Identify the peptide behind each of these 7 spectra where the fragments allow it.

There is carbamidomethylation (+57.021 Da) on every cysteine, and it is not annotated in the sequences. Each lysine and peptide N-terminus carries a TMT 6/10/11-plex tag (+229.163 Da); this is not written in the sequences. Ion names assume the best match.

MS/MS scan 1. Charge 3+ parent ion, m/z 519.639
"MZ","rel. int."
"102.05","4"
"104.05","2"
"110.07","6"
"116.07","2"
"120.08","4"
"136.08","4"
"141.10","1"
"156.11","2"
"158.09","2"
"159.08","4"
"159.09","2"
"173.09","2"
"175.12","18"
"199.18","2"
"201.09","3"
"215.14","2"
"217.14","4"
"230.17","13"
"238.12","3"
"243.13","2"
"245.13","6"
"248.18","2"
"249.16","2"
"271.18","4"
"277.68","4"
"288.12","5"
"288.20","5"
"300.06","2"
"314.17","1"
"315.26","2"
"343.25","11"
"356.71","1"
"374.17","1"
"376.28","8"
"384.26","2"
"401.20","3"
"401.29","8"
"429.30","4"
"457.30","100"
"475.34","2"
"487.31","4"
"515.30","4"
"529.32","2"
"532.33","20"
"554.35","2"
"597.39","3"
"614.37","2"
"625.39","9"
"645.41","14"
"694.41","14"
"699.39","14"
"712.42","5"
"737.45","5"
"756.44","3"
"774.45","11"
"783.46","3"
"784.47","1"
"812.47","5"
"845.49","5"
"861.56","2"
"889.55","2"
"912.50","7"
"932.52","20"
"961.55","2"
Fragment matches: y1 +R at 175.12 | y2 +L at 288.20 | y3 +L at 401.29 | y4 +M at 532.33 | y5 +I at 645.41 | y6 +E at 774.45 | y7 +A at 845.49 | y8 +S at 932.52 | b1 +L at 343.25 | b2 +N at 457.30 | b3 +P at 554.35 | b4 +A at 625.39 | b5 +S at 712.42 | b6 +A at 783.46 | b7 +E at 912.50 | y1-NH3 at 158.09 | y2-NH3 at 271.18 | y3-NH3 at 384.26 | y4-NH3 at 515.30 | y6-H2O at 756.44 | b5-H2O at 694.41 | a1 at 315.26 | a2 at 429.30 | a4 at 597.39 | int(AS) at 159.08 | int(AE-CO) at 173.09 | int(AE) at 201.09 | int(EI-CO) at 215.14 | int(IM-CO) at 217.14 | int(EI) at 243.13 | int(IM) at 245.13 | int(SAE) at 288.12 | int(AEI) at 314.17 | int(EIM) at 374.17 | int(SAEI) at 401.20 | E immonium at 102.05 | M immonium at 104.05 | tag ion at 230.17
Best hit: LNPASAEIMLLR (near certain)
Formula: C66[13C]4H122N17[15N]O19S; Monoisotopic mass: 1555.8959 Da; Bond coverage: 11 of 11; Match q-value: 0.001

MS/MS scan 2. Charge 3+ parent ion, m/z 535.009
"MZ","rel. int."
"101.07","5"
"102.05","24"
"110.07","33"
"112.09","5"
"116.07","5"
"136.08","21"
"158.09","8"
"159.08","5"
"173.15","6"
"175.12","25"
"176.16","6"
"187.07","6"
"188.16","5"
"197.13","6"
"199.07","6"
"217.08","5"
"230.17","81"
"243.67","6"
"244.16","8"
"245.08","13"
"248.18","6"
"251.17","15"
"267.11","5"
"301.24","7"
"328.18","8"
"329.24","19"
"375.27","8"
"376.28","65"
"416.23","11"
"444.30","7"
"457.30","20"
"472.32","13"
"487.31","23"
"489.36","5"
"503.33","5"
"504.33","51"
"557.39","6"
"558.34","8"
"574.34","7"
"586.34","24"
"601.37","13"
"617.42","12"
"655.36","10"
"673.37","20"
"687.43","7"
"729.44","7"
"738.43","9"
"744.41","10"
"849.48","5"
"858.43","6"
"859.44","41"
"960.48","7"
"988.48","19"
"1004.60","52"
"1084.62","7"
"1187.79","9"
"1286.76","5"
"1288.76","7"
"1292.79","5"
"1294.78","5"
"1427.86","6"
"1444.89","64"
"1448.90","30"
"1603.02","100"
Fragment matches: y1 +K at 376.28 | y2 +L at 489.36 | y6 at 1187.79 | b2 +AD at 416.23 | y2-NH3 at 472.32 | precursor at 1603.02 | tag ion at 230.17
Best hit: ADNLNKLK (toss-up)

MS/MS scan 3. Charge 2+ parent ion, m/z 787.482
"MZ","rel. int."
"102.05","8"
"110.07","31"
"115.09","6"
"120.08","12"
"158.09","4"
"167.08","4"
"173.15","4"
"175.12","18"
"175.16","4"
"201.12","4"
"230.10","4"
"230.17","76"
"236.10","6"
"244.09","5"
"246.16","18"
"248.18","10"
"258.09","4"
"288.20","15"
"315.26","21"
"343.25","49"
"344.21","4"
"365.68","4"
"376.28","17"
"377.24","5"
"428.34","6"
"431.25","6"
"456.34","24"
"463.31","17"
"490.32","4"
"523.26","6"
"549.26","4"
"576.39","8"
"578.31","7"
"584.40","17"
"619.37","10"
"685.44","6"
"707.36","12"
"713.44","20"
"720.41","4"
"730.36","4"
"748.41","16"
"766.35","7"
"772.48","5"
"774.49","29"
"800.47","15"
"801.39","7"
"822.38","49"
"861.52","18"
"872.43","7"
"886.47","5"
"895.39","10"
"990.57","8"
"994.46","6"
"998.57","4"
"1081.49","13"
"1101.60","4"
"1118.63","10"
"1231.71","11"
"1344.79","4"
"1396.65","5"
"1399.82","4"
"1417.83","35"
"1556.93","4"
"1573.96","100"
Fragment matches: y1 +K at 376.28 | y2 +S at 463.31 | y3 +L at 576.39 | y5 +PT at 774.49 | y6 +S at 861.52 | y7 +E at 990.57 | y8 +Q at 1118.63 | y9 +I at 1231.71 | b1 +L at 343.25 | b2 +I at 456.34 | b3 +Q at 584.40 | b4 +E at 713.44 | b5 +S at 800.47 | b7 +PT at 998.57 | y8-NH3 at 1101.60 | a1 at 315.26 | a2 at 428.34 | a4 at 685.44 | a5 at 772.48 | precursor at 1573.96 | E immonium at 102.05 | tag ion at 230.17
Best hit: LIQESPTLSK (near certain)
Formula: C65[13C]8H126N14[15N]2O21; Monoisotopic mass: 1572.9493 Da; Bond coverage: 8 of 9; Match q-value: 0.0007

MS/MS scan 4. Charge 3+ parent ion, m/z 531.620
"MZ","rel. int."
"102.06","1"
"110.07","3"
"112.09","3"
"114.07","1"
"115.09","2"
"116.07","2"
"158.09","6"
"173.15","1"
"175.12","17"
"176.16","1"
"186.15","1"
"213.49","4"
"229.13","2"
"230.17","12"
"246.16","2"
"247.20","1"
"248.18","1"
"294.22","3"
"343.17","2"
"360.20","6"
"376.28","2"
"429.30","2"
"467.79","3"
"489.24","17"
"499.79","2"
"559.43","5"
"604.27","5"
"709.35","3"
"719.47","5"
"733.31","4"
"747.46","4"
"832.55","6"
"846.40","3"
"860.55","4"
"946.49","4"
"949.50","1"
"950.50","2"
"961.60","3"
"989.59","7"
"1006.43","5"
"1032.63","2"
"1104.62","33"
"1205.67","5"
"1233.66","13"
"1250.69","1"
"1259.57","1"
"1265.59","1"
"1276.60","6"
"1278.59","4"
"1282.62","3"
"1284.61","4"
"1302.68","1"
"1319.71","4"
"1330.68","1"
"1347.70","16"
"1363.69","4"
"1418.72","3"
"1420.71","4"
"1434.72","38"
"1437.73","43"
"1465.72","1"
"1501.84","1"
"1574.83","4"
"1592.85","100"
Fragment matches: y1 +R at 175.12 | y2 +A at 246.16 | y3 +N at 360.20 | y4 +E at 489.24 | y5 +D at 604.27 | y6 +E at 733.31 | y7 +L at 846.40 | y8 +C at 1006.43 | b1++ +K at 294.22 | b2 +C at 747.46 | b3 +L at 860.55 | b4 +E at 989.59 | b5 +D at 1104.62 | b6 +E at 1233.66 | b7 +N at 1347.70 | y1-NH3 at 158.09 | y2-NH3 at 229.13 | y3-NH3 at 343.17 | b7-NH3 at 1330.68 | a1 at 559.43 | a2 at 719.47 | a3 at 832.55 | a4 at 961.60 | a6 at 1205.67 | a7 at 1319.71 | precursor at 1592.85 | E immonium at 102.06 | R-NH3 immonium at 112.09 | tag ion at 230.17
Best hit: KCLEDENAR (near certain)
Formula: C60[13C]8H115N17[15N]2O22S; Monoisotopic mass: 1591.8394 Da; Bond coverage: 8 of 8; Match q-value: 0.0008

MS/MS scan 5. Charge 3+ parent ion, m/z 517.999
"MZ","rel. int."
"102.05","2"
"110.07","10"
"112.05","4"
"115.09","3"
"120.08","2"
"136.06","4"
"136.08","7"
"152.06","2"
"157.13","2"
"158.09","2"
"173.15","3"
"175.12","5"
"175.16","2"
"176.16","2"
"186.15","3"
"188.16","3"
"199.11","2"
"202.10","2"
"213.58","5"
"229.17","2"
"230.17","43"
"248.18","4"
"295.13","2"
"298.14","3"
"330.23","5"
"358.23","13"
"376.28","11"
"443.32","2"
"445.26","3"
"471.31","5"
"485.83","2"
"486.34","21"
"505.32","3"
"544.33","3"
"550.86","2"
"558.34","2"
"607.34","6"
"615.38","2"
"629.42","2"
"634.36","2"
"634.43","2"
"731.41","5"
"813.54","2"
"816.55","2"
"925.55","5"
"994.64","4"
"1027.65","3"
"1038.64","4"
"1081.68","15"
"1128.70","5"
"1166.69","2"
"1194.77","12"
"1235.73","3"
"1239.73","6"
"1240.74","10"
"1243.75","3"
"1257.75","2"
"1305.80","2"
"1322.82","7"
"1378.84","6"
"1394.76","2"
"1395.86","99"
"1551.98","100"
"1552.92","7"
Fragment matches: y1 +K at 376.28 | y5 at 994.64 | y6 +S at 1081.68 | y7 +I at 1194.77 | b1 +Q at 358.23 | b2 +I at 471.31 | b3 +S at 558.34 | a1 at 330.23 | a2 at 443.32 | precursor at 1551.98 | F immonium at 120.08 | tag ion at 230.17
Best hit: QISGFGKK (very likely)
Formula: C63[13C]12H125N14[15N]3O17; Monoisotopic mass: 1550.9753 Da; Bond coverage: 4 of 7; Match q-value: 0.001

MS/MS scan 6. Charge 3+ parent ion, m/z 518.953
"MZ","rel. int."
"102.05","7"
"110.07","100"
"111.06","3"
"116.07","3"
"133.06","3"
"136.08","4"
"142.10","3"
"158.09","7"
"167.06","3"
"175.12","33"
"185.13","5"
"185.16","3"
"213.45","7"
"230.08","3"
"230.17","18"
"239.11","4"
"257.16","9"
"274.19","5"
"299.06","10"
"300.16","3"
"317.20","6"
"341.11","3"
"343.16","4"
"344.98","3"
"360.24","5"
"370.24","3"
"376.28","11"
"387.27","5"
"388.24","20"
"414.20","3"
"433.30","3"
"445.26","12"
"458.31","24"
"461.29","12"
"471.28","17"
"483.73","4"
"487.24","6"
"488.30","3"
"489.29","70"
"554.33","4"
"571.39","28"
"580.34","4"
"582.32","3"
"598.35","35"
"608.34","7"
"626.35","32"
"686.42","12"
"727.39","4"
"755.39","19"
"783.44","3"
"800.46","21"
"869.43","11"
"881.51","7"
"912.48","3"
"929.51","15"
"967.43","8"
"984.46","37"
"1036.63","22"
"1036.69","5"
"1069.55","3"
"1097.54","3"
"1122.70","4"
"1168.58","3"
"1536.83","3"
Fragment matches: y1 +R at 175.12 | y2 +V at 274.19 | y3 +L at 387.27 | y4 +A at 458.31 | y5 +I at 571.39 | y6 +D at 686.42 | y7 +N at 800.46 | y8 +E at 929.51 | b1 +S at 317.20 | b2 +A at 388.24 | b3 +T at 489.29 | b4 +H at 626.35 | b5 +E at 755.39 | b6 +N at 869.43 | b7 +D at 984.46 | b8 +I at 1097.54 | b9 +A at 1168.58 | y1-NH3 at 158.09 | y2-NH3 at 257.16 | y3-NH3 at 370.24 | y7-NH3 at 783.44 | y8-NH3 at 912.48 | b3-H2O at 471.28 | b4-H2O at 608.34 | b7-NH3 at 967.43 | b7-H2O++ at 483.73 | a2 at 360.24 | a3 at 461.29 | a4 at 598.35 | a5 at 727.39 | a8 at 1069.55 | int(IA) at 185.13 | int(ND) at 230.08 | int(TH) at 239.11 | int(DIA) at 300.16 | int(NDI) at 343.16 | int(NDIA) at 414.20 | E immonium at 102.05 | H immonium at 110.07 | tag ion at 230.17
Best hit: SATHENDIALVR (near certain)
Formula: C63[13C]4H112N19[15N]O22; Monoisotopic mass: 1553.8365 Da; Bond coverage: 11 of 11; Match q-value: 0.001

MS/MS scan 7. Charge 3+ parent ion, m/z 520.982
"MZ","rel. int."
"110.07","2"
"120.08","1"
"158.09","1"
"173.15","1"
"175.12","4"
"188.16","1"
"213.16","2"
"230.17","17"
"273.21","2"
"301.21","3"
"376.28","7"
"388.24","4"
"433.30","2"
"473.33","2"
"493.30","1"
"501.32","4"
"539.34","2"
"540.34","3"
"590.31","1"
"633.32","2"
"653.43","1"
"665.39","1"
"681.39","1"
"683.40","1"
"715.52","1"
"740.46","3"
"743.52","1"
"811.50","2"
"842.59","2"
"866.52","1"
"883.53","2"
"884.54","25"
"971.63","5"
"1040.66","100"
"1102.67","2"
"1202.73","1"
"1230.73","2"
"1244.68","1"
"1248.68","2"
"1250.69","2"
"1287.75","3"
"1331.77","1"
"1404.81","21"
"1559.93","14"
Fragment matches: y1 +R at 175.12 | y5 at 590.31 | b3 +GKV at 743.52 | b4 +V at 842.59 | b5 +E at 971.63 | b6 +M at 1102.67 | b7 +Q at 1230.73 | b8 +G at 1287.75 | y1-NH3 at 158.09 | a3 at 715.52 | a7 at 1202.73 | tag ion at 230.17
Best hit: GKVVEMQGVR (very likely)
Formula: C62[13C]8H123N17[15N]2O18S; Monoisotopic mass: 1559.9223 Da; Bond coverage: 7 of 9; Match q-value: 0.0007

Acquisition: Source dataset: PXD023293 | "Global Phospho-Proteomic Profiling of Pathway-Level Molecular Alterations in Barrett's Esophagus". Organism: Homo sapiens. Protease: trypsin. Run on Q Exactive HF-X. Peaks come from MaxQuant's processed lists, in which most multiply charged fragments are given as 1+.